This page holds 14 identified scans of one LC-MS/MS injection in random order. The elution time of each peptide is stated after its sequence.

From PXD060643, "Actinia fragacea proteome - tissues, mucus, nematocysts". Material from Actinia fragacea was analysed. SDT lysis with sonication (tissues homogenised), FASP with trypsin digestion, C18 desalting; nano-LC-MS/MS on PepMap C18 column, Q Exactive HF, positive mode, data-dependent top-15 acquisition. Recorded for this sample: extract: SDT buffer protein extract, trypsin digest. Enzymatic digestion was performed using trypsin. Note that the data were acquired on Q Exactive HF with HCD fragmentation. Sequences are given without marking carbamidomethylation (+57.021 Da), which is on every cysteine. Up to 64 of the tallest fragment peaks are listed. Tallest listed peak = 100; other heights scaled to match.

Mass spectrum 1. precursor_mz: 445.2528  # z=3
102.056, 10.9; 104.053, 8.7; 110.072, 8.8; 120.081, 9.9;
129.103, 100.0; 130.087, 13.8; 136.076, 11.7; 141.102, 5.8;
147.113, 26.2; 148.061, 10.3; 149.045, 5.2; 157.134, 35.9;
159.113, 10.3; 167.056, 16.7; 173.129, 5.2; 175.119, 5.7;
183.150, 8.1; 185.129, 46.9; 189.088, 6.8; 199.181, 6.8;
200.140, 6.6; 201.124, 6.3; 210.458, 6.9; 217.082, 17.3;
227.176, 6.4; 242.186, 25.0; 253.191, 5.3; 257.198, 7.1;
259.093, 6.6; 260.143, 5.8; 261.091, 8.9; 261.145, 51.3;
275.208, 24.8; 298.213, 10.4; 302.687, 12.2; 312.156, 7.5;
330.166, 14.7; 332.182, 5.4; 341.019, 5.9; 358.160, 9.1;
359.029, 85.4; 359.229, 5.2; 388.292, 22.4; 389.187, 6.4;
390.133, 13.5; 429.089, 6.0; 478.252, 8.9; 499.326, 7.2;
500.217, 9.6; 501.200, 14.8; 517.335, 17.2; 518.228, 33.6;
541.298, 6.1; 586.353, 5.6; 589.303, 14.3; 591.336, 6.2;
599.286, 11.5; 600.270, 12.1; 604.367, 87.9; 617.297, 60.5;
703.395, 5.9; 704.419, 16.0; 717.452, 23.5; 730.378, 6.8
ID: KMEEVLSELKK [high]
Peak identities:
y1-H2O	129.103
y5	604.367
b5	617.297
b4	518.228
y1	147.113
y2	275.208
y6	717.452
y3	388.292
y4	517.335
b4-NH3	501.200
internal LSE	330.166
a5	589.303
y1-NH3	130.087
internal MEE	390.133
y5++	302.687
b5-NH3	600.270
b5-H2O	599.286
Imm-E	102.056
b4-H2O	500.217
internal EEV	358.160
Imm-M	104.053
internal LSE-H2O	312.156
y4-H2O	499.326
y2-H2O	257.198
b6	730.378
b3	389.187
b2	260.143
y5-H2O	586.353
y6++	359.229
RT: 26.0 min

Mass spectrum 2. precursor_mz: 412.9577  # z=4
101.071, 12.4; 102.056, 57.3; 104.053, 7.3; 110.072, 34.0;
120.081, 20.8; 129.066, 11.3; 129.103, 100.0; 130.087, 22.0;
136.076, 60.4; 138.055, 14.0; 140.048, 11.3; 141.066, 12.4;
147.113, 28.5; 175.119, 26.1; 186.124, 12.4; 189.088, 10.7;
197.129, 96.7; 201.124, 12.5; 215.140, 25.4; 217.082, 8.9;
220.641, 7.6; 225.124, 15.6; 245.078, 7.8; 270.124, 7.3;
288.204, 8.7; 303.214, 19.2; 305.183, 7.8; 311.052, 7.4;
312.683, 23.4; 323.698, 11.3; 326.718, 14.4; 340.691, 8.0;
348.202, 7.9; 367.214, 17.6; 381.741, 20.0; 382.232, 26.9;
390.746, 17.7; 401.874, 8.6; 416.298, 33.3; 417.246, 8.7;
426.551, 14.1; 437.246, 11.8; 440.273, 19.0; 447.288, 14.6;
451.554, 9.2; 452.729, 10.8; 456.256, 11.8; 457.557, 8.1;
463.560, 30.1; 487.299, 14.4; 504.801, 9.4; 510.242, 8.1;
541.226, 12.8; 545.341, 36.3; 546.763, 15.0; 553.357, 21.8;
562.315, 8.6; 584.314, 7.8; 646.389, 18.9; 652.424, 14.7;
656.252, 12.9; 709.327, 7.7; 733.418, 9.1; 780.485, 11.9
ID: ELEGKDEDSTEIRK [high]
Peak identities:
y1-H2O	129.103
a1	102.056
y4	545.341
y3	416.298
y1	147.113
a2	215.140
y1-NH3	130.087
y2	303.214
y5	646.389
y6++	367.214
b2-H2O	225.124
y9++	546.763
y11+++	426.551
y5++	323.698
y6	733.418
RT: 12.1 min

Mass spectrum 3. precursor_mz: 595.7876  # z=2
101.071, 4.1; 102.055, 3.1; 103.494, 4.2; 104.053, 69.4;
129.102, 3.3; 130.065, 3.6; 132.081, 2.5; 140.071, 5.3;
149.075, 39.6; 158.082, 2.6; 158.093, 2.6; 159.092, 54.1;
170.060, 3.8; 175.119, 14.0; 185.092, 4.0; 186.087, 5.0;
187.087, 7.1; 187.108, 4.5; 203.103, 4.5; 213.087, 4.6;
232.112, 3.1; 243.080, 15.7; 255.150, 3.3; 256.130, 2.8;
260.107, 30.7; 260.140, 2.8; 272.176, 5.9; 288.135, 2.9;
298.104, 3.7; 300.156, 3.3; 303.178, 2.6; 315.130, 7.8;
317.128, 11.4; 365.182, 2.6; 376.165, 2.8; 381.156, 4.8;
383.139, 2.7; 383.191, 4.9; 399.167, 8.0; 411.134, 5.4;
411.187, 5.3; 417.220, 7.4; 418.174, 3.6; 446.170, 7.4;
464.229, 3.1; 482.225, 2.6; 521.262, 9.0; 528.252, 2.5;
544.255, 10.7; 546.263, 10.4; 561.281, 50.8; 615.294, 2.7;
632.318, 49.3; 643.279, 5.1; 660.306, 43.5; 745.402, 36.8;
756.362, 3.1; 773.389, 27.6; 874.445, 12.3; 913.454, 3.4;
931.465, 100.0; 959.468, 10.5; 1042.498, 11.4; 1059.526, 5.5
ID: MQGEIAPASMR [high]
Peak identities:
y9	931.465
Imm-M	104.053
y5	561.281
y6	632.318
y7	745.402
b2	260.107
b2-NH3	243.080
y1	175.119
y8	874.445
y10-NH3	1042.498
b3	317.128
y5-NH3	544.255
y10-H2O++	521.262
internal QGE	315.130
b4	446.170
y10	1059.526
internal QG	186.087
Imm-Q	101.071
a4	418.174
y9-H2O	913.454
internal GEI	300.156
a2	232.112
y4	464.229
Imm-E	102.055
y3-NH3	376.165
internal PAS	256.130
y6-NH3	615.294
y1-NH3	158.093
RT: 26.9 min

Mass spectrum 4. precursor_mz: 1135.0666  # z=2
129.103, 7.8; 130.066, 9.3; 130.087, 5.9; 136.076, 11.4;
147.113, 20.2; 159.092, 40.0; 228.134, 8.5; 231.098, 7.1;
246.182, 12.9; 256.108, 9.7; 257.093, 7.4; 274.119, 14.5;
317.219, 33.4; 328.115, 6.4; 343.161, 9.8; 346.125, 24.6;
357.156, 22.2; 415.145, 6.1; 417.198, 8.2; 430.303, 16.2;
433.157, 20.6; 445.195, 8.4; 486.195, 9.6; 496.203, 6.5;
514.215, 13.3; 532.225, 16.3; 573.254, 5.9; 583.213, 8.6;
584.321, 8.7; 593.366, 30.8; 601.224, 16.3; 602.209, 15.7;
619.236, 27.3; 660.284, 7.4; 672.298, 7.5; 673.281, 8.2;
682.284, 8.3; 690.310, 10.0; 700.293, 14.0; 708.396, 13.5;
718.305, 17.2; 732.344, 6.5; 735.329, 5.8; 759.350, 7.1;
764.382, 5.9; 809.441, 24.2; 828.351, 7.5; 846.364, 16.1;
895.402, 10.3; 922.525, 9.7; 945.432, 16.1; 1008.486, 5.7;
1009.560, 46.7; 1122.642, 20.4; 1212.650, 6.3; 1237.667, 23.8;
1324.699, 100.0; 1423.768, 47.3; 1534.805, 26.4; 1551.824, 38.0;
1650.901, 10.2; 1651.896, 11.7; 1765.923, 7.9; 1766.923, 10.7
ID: WSTEDVQVSDISLTDYIAVK [high]
Peak identities:
y12	1324.699
y13	1423.768
y9	1009.560
Imm-W	159.092
y14	1551.824
y3	317.219
y5	593.366
b5	619.236
y14-NH3	1534.805
internal TED	346.125
y7	809.441
y11	1237.667
b3-H2O	357.156
internal STED	433.157
y10	1122.642
y1	147.113
b6	718.305
b5-H2O	601.224
y4	430.303
b8	945.432
b7	846.364
b2	274.119
b6-H2O	700.293
y6	708.396
y2	246.182
y15 M+1	1651.896
Imm-Y	136.076
y16 M+1	1766.923
y15	1650.901
a6	690.310
internal DVQ	343.161
y8	922.525
b2-H2O	256.108
b4-H2O	486.195
internal VQ	228.134
internal TEDV	445.195
internal SLTD	417.198
y16	1765.923
y1-H2O	129.103
b7-H2O	828.351
internal TE	231.098
internal TED-H2O	328.115
y1-NH3	130.087
RT: 74.8 min

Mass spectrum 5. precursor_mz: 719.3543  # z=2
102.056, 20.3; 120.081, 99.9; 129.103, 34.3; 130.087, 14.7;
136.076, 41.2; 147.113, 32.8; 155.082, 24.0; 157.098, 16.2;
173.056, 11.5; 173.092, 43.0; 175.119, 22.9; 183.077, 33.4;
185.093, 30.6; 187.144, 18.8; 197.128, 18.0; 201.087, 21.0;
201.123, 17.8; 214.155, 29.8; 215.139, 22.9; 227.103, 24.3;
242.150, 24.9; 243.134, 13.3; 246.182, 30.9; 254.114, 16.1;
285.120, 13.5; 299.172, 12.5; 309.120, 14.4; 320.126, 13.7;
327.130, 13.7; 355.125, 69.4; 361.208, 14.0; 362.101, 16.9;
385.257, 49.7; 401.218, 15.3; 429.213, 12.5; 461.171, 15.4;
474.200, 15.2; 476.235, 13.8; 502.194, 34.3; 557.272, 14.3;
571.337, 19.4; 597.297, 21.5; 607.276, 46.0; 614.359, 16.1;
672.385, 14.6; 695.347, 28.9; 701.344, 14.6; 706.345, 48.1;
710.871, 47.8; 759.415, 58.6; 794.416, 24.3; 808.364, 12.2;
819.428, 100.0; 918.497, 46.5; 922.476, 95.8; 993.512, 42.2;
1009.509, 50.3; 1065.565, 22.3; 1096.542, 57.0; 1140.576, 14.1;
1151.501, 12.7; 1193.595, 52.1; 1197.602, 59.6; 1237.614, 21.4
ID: EAGDFVLVMDDVK [high]
Peak identities:
y7	819.428
Imm-F	120.081
b4-H2O	355.125
y6	706.345
y8	918.497
y5	607.276
a2	173.092
y1-H2O	129.103
b5-H2O	502.194
b2-H2O	183.077
y1	147.113
y2	246.182
y9	1065.565
y11	1237.614
b2	201.087
a1	102.056
internal MDD	362.101
internal VMDD	461.171
y1-NH3	130.087
y3	361.208
y4	476.235
internal GDF	320.126
RT: 63.7 min

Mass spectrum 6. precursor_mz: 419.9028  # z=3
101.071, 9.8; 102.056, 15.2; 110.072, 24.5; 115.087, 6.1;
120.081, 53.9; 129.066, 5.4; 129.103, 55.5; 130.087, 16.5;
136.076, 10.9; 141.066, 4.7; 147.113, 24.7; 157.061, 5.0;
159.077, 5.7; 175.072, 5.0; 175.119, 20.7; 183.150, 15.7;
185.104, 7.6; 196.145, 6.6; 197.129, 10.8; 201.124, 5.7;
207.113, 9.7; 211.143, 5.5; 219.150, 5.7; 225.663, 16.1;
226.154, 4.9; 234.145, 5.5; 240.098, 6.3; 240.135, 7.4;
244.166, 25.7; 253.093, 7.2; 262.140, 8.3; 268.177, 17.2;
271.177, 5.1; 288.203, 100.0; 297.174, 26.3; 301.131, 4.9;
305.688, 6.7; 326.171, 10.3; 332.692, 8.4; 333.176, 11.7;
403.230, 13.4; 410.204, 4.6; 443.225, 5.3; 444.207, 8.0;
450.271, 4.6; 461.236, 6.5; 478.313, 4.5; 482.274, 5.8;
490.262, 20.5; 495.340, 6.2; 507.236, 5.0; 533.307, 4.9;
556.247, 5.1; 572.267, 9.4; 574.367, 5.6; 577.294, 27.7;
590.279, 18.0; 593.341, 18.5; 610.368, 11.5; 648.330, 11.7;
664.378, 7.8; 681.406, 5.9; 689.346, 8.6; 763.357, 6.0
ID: KRPLDASSDIR [high]
Peak identities:
y2	288.203
y5	577.294
b5-NH3++	297.174
y1	175.119
y4	490.262
b5-NH3	593.341
b2-NH3	268.177
y3	403.230
y6	648.330
b5	610.368
internal PLD	326.171
b6-NH3++	332.692
b6-NH3	664.378
b5++	305.688
b4	495.340
y7	763.357
b6	681.406
internal RPLD	482.274
y2-NH3	271.177
b4-NH3	478.313
RT: 11.8 min

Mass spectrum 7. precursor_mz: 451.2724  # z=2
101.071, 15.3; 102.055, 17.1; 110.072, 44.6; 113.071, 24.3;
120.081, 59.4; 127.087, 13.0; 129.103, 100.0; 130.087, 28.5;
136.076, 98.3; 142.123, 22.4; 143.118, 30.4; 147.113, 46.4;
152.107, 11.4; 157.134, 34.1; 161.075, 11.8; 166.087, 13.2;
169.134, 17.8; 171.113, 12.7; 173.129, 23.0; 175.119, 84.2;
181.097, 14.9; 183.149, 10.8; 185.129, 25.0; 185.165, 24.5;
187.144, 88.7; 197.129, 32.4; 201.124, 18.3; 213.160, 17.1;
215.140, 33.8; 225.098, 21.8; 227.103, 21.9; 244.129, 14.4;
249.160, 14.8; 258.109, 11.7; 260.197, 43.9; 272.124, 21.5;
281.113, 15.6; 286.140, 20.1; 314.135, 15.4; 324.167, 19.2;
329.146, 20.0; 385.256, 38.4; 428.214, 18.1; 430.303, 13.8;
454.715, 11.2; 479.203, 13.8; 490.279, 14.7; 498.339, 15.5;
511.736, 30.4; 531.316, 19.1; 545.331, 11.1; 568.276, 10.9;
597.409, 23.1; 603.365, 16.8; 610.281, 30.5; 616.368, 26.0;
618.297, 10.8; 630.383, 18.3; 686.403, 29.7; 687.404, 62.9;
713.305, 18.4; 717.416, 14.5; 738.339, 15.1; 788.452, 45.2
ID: LTAADAVLK [high]
Peak identities:
y1-H2O	129.103
a2	187.144
y7	687.404
y1	147.113
y8	788.452
y2	260.197
b2	215.140
b2-H2O	197.129
y1-NH3	130.087
y6	616.368
internal DAV	286.140
internal AADA	329.146
internal TAA	244.129
y4	430.303
internal AAD	258.109
y5	545.331
RT: 31.8 min

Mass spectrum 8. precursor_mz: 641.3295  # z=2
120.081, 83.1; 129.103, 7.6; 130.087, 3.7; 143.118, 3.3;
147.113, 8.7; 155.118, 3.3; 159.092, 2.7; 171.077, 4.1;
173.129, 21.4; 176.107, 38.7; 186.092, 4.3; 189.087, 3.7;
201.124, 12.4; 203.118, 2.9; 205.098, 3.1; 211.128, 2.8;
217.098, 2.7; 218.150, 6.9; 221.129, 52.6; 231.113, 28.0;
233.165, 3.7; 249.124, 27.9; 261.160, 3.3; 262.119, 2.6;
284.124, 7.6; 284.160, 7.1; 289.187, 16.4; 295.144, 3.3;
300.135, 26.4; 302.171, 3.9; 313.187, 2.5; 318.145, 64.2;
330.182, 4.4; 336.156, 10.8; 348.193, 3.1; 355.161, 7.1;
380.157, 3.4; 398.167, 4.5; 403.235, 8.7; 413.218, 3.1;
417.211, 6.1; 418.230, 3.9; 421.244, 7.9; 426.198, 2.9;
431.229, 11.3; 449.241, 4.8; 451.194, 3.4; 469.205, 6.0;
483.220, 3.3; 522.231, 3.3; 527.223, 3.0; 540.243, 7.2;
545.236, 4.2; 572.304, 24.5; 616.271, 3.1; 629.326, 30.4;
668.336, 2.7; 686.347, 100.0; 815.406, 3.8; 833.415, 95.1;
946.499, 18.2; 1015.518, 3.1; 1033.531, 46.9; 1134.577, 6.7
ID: FTSLFGGPGEAAK [high]
Peak identities:
y8	686.347
y9	833.415
Imm-F	120.081
b3-H2O	318.145
a2	221.129
y11	1033.531
y7	629.326
b2-H2O	231.113
b2	249.124
y6	572.304
y10	946.499
y3	289.187
y2-NH3	201.124
b4-H2O	431.229
b3	336.156
y1	147.113
a4	421.244
internal PGE	284.124
y1-H2O	129.103
internal PGEA	355.161
internal TSL-H2O	284.160
y2	218.150
y12	1134.577
y9++	417.211
b4	449.241
internal SLF-H2O	330.182
internal TS-H2O	171.077
internal TSL	302.171
y4	418.230
y9-H2O	815.406
internal LF-CO	233.165
y1-NH3	130.087
internal TS	189.087
internal LF	261.160
internal SLF	348.193
y11-H2O	1015.518
internal FG	205.098
internal PGEAA	426.198
y8-H2O	668.336
internal FGG	262.119
RT: 45.2 min

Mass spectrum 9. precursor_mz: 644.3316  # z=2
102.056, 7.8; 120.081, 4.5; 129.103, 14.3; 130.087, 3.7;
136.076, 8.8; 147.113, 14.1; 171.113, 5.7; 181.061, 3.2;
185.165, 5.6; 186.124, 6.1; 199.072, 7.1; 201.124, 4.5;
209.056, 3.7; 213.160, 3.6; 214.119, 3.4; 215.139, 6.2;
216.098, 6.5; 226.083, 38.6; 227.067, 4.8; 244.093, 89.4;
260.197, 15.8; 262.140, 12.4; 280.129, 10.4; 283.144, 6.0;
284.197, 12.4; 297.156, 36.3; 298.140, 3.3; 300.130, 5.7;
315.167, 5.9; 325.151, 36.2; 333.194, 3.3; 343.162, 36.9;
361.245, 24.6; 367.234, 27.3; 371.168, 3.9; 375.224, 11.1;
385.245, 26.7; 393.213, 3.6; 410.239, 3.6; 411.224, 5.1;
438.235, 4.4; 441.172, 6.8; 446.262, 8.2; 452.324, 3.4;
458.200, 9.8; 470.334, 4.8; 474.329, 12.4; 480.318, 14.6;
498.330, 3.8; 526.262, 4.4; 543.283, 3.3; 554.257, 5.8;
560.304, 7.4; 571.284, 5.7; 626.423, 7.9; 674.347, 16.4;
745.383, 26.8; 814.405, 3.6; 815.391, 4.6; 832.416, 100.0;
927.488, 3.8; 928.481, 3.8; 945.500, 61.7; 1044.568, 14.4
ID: ENVLSANNALDK [high]
Peak identities:
y8	832.416
b2	244.093
y9	945.500
b2-H2O	226.083
b3	343.162
b3-H2O	325.151
y7	745.383
y6	674.347
y10	1044.568
y1-H2O	129.103
y1	147.113
y2	262.140
y3	375.224
y4	446.262
a1	102.056
y5	560.304
a2	216.098
internal NV-CO	186.124
a3	315.167
internal ANN	300.130
internal VL-CO	185.165
b2-NH3	227.067
y8-NH3	815.391
internal LS	201.124
b4-H2O	438.235
internal ANNA	371.168
y9-NH3	928.481
y9-H2O	927.488
y1-NH3	130.087
internal VL	213.160
y8-H2O	814.405
internal NV	214.119
b5	543.283
RT: 31.7 min

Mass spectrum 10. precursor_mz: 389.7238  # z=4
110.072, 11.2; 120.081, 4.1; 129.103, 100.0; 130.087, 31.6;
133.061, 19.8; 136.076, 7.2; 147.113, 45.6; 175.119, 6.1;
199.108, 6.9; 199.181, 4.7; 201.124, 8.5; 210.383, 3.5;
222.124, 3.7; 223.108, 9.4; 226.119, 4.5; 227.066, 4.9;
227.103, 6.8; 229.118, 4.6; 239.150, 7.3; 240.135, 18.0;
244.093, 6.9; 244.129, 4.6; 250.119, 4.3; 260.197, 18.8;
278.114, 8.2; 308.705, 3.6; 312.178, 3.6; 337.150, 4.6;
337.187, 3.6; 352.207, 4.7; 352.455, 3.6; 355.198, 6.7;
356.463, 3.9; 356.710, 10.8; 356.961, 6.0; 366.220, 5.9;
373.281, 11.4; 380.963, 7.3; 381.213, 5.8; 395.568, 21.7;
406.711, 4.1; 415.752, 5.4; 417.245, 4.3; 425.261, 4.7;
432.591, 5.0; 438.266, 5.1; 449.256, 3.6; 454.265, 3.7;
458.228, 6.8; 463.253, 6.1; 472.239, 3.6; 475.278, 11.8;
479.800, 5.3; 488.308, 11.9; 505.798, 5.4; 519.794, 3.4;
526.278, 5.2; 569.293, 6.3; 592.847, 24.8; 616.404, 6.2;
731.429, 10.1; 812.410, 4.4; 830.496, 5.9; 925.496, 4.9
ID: DQKPEKVDKDIIK [high]
Peak identities:
y1-H2O	129.103
y1	147.113
y1-NH3	130.087
y10++	592.847
y10+++	395.568
y2	260.197
y4	488.308
y3	373.281
y6	731.429
b2	244.093
internal VDKD	458.228
internal KPE	355.198
internal PEKVD	569.293
y5	616.404
y6++	366.220
y7	830.496
y7++	415.752
y8++	479.800
b9-NH3++	526.278
y11+++	438.266
b2-NH3	227.066
b4-H2O++	226.119
internal PEKV	454.265
internal KPE-H2O	337.187
y5++	308.705
internal EKVD	472.239
RT: 13.5 min

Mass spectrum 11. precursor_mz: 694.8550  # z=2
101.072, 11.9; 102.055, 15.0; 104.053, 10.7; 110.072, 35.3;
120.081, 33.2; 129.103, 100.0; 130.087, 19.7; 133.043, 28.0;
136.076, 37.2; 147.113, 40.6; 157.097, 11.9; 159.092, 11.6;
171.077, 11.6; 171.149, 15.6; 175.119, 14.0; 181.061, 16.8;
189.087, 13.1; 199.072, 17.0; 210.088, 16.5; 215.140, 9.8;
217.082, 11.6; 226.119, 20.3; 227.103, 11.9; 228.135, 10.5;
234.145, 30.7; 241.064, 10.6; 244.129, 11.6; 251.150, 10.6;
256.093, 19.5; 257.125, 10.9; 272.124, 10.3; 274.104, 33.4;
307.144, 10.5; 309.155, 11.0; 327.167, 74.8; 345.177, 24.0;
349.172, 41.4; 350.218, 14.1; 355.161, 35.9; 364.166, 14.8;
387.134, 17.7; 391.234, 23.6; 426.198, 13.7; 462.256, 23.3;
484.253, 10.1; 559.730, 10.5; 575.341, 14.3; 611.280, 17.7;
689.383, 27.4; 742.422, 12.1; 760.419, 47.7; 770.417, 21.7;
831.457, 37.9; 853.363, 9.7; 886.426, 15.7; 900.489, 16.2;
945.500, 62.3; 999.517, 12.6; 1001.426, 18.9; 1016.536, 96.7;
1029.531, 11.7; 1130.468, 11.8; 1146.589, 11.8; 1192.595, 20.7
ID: ESGVANAANLIDSK [high]
Peak identities:
y1-H2O	129.103
y10	1016.536
y9	945.500
y7	760.419
y3	349.172
y1	147.113
y8	831.457
b4-H2O	355.161
b3	274.104
y2	234.145
y6	689.383
y4	462.256
internal SGV-H2O	226.119
y1-NH3	130.087
b3-H2O	256.093
b7-H2O	611.280
b2-H2O	199.072
a1	102.055
y5	575.341
b5-H2O	426.198
a2	189.087
y10-NH3	999.517
internal GV	157.097
b2	217.082
internal SGV	244.129
internal ANA	257.125
internal NL	228.135
RT: 39.2 min

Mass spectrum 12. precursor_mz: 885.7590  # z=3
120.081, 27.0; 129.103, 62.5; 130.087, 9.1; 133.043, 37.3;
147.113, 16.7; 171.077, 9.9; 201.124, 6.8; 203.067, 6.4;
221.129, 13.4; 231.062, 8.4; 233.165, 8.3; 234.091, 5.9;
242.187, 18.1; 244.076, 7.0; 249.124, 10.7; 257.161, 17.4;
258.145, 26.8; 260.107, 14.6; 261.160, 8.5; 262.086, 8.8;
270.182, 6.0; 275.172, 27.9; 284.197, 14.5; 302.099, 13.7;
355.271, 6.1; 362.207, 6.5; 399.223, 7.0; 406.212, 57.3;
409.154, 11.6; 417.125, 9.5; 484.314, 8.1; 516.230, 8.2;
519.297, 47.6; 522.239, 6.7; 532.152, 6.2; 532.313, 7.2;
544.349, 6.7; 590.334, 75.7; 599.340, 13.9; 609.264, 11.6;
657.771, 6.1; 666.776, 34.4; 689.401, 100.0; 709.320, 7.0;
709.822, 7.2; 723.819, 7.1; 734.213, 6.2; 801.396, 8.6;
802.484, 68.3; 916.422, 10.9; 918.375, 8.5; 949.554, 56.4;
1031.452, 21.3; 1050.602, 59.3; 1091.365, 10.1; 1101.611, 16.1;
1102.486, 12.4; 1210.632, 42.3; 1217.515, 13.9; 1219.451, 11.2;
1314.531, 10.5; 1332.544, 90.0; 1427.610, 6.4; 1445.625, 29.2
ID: IKLEDSDDDADDLCTFIVALMQK [high]
Peak identities:
y6	689.401
b12	1332.544
y5	590.334
y7	802.484
y1-H2O	129.103
y9	1050.602
y3	406.212
y8	949.554
y4	519.297
y10	1210.632
Imm-C(cam)	133.043
b12++	666.776
b13	1445.625
y2	275.172
Imm-F	120.081
y2-NH3	258.145
b9	1031.452
b2	242.187
y2-H2O	257.161
y1	147.113
internal MQ	260.107
internal IVA	284.197
b5	599.340
b11	1217.515
internal DDA	302.099
internal TF-CO	221.129
b10	1102.486
internal CTF	409.154
b11++	609.264
b8	916.422
internal TF	249.124
b12-H2O	1314.531
internal DDDA	417.125
y1-NH3	130.087
internal CT	262.086
b7	801.396
internal FI	261.160
internal DD	231.062
internal FI-CO	233.165
b9++	516.230
b4	484.314
internal CT-H2O	244.076
internal LCTF	522.239
internal TFI	362.207
internal DS	203.067
b13-H2O	1427.610
b3	355.271
b12-H2O++	657.771
internal CT-CO	234.091
RT: 76.5 min

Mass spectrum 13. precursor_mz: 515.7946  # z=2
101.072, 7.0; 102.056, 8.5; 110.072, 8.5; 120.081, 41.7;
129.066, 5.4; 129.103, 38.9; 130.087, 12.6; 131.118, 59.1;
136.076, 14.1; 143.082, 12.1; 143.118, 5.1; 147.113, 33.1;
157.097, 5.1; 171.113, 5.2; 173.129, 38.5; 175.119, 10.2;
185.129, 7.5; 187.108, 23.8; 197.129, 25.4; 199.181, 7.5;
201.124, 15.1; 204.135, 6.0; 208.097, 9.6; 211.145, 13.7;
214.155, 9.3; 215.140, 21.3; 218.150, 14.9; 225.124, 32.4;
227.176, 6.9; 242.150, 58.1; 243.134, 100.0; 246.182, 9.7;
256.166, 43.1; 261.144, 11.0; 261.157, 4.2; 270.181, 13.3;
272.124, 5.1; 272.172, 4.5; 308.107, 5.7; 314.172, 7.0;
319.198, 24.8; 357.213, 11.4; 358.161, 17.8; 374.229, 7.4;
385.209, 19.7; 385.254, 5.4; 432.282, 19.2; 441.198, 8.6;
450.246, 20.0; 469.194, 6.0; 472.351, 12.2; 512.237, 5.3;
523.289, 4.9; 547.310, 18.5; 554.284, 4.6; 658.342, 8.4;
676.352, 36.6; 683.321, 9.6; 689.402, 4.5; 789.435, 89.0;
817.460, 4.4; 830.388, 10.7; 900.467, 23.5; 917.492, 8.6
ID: LQIEDLTAK [high]
Peak identities:
y7	789.435
b2	242.150
y1-H2O	129.103
y6	676.352
y1	147.113
b2-NH3	225.124
y3	319.198
y8-NH3	900.467
y8-H2O++	450.246
y4	432.282
y5	547.310
internal IED	358.161
y2-NH3	201.124
y2	218.150
y1-NH3	130.087
a2	214.155
y8	917.492
Imm-E	102.056
y6-H2O	658.342
Imm-Q	101.072
RT: 40.5 min

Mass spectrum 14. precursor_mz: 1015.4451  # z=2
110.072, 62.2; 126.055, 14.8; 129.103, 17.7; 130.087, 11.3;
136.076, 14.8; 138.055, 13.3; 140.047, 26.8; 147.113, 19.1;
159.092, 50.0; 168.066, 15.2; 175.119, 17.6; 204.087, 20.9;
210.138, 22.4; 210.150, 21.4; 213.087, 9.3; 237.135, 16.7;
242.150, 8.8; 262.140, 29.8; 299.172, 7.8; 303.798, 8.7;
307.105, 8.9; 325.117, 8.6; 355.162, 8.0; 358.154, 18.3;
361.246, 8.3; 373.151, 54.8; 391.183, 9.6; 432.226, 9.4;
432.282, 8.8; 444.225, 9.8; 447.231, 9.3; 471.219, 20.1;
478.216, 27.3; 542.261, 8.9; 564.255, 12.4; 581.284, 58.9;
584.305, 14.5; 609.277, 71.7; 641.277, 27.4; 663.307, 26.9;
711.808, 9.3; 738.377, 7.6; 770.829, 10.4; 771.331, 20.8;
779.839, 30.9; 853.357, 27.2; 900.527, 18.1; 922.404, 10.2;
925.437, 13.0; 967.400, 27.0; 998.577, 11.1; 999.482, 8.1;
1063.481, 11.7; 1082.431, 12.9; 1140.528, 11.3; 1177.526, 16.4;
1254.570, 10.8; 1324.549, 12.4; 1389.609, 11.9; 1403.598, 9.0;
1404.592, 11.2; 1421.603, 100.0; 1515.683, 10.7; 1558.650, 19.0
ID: GEWVHPEIDNPDYSEDK [high]
Peak identities:
y12	1421.603
b5	609.277
Imm-H	110.072
a5	581.284
b3	373.151
Imm-W	159.092
y13++	779.839
y2	262.140
y5	641.277
y4	478.216
y7	853.357
y8	967.400
y13-NH3++	771.331
y1	147.113
y13	1558.650
y1-H2O	129.103
internal VH	237.135
b10	1177.526
Imm-Y	136.076
y9	1082.431
y11	1324.549
b12	1389.609
b9	1063.481
y1-NH3	130.087
y12-NH3	1404.592
y13-H2O++	770.829
y15++	922.404
y3	391.183
internal PD	213.087
y12-H2O	1403.598
RT: 40.4 min